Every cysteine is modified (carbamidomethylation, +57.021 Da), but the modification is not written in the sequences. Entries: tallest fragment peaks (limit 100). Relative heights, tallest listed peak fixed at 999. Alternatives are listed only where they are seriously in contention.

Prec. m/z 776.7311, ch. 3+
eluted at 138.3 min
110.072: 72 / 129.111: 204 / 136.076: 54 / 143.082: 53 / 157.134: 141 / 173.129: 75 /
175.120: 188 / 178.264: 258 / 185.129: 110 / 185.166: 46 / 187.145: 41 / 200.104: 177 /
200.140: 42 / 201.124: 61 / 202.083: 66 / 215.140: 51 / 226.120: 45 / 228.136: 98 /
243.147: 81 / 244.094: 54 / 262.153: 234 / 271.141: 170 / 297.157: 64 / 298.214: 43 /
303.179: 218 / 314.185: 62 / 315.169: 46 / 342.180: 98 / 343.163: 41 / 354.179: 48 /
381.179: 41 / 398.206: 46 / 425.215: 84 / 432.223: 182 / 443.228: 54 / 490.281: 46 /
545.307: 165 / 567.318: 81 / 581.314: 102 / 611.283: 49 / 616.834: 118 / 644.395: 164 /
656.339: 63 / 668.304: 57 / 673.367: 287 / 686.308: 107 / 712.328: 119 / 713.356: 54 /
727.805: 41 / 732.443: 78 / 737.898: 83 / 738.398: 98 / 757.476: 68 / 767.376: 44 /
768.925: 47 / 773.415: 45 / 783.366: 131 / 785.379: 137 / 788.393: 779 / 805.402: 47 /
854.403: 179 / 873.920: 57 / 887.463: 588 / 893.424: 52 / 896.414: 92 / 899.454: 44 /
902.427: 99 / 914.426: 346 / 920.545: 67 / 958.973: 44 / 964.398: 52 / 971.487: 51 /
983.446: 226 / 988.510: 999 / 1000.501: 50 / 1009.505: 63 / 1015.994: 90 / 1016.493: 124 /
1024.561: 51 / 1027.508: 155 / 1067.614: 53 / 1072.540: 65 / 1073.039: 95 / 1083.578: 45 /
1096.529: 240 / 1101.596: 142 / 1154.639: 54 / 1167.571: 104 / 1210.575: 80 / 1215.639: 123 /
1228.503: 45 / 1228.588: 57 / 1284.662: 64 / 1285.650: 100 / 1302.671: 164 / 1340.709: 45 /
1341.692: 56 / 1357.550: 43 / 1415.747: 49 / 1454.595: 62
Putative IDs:
#1 ALLNLGHTFGHALEAATAYDSR - 99%
Elemental formula: C103H158N30O32 | Monoisotopic mass: 2327.1658 Da | Share of listed intensity explained: 30% | Cleavages seen: 15 of 21 | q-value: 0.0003 | Organism: Rhizobium etli | Order taken from the database: A1-L2, H7-G10, A18-D20
Ions assigned: 110.072: imm H | 136.076: imm Y | 157.134: a_2 | 175.120: y_1 | 185.129: b_2 | 262.153: y_2 | 298.214: b_3 | 315.169: AATA internal | 581.314: b_11 2+ | 611.283: y_5 | 616.834: b_12 2+ | 673.367: b_13 2+ | 712.328: y_6 | 737.898: b_14 2+ | 738.398: b_14 2+ isotope | 773.415: b_15 2+ | 783.366: y_7 | 854.403: y_8 | 873.920: y_16 2+ | 893.424: y_17-H2O 2+ | 902.427: y_17 2+ | 958.973: y_18 2+ | 983.446: y_9 | 1015.994: y_19 2+ | 1016.493: y_19 2+ isotope | 1024.561: b_10 | 1072.540: y_20 2+ | 1073.039: y_20 2+ isotope | 1096.529: y_10 | 1167.571: y_11 | 1215.639: b_12-NH3
Likely co-fragmented peptide: AAGAATGGEVEISNLTVDQLEQR, 3+, precursor 777.06. Ions: 143.082: b_2 | 200.104: b_3 | 271.141: b_4 | 303.179: y_2 | 342.180: b_5 | 432.223: y_3 | 443.228: b_6 | 545.307: y_4 | 785.379: b_10 | 788.393: y_6 | 887.463: y_7 | 914.426: b_11 | 988.510: y_8 | 1027.508: b_12 | 1101.596: y_9 | 1228.588: b_14 | 1302.671: y_11

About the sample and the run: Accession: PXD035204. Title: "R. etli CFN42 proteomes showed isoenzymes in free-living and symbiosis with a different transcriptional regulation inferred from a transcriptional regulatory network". Origin (species): Rhizobium etli CFN 42. Recorded for this sample: strain: CFN42; material: bacteroids from root nodules; setting: symbiosis with Phaseolus vulgaris; time: 18 days post-inoculation. Peptides were generated by digestion with trypsin. Instrument = LTQ; fragmentation = HCD.